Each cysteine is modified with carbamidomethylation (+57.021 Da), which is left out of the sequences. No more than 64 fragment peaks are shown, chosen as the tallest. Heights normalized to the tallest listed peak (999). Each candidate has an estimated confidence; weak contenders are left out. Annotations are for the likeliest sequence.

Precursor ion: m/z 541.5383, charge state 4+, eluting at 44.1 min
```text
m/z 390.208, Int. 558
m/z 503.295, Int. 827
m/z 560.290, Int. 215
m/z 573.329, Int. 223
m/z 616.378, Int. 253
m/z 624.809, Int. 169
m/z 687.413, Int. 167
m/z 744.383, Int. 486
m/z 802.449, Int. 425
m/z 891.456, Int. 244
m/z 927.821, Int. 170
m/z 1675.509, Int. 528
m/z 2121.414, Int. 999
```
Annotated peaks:
390.208 y(3) +SQR
503.295 y(4) +I
616.378 y(5) +I
687.413 y(6) +A
802.449 y(7) +D
744.383 b(7)
891.456 b(8) +F
560.290 b(10)(2+) +LD
624.809 b(11)(2+) +E
Interpretation: HHAPSTIFLDEIDAIISQR - high
PTMs: none
Molecular formula: C96H151N27O30
Precursor mass error: +5.6 ppm
Backbone bonds with an ion: 9 of 18
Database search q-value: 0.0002
Taxon: Arabidopsis thaliana
Measured neutral mass: 2162.124 Da
Order not shown by the fragments: H1-I7, L9-D10, S17-R19

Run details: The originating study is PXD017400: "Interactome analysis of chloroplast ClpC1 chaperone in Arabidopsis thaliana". The sample analysed here came from Arabidopsis thaliana. Proteolysis: trypsin. The measurements were made on Q Exactive.